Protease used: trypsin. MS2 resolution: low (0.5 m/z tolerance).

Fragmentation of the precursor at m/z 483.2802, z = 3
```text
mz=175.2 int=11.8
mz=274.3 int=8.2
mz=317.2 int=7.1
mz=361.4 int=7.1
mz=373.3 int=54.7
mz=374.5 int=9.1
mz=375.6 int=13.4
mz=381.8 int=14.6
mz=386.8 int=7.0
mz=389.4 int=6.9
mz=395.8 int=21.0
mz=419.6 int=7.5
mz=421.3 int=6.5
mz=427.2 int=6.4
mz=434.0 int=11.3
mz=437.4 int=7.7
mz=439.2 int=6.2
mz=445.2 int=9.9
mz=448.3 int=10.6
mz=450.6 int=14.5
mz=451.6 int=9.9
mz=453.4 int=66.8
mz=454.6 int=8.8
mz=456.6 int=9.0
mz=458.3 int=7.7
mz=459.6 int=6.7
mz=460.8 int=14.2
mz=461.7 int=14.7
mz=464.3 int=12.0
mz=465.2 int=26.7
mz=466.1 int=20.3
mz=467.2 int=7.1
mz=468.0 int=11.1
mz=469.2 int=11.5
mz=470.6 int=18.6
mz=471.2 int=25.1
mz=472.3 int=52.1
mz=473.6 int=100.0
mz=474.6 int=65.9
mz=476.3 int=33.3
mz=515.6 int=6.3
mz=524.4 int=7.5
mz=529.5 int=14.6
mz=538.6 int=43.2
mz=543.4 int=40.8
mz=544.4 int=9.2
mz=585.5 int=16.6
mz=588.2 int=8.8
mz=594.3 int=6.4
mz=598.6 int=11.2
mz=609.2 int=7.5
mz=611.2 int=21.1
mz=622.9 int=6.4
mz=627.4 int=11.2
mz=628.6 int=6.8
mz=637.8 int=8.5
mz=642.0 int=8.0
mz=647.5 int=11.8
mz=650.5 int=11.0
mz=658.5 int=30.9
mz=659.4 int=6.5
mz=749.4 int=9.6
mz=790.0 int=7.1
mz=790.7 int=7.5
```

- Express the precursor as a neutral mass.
  1446.819 Da; that is (m/z − 1.00728) times 3.

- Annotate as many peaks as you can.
  - y1 +R, 175.2
- y2 +V, 274.3
- y3 +V, 373.3
- y4 +V, 472.3
- y5 +A, 543.4
- y6 +D, 658.5
- y8++ +VY, 460.8
- y11++ +KGD, 611.2
- y12+++ +K, 450.6
- b6, 627.4
- b7++ +Y, 395.8
- b8++ +D, 453.4
- b10++ +AV, 538.6
- b11++ +V, 588.2
- b12++ +V, 637.8
- b10-H2O++, 529.5
- y3 13C, 374.5
- y5 13C, 544.4
- y6 13C, 659.4

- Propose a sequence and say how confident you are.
  VKKGDVYDAVVVR 99%

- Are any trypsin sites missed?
  Yes, 2: after K2 and K3.

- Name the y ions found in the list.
  y1, y2, y3, y4, y5, y6, y8, y11 and y12.

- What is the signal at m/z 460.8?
  m/z 460.8: y8++, the last 8 residues (VYDAVVVR), charge 2+.

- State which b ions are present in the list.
  b6, b7, b8, b10, b11 and b12.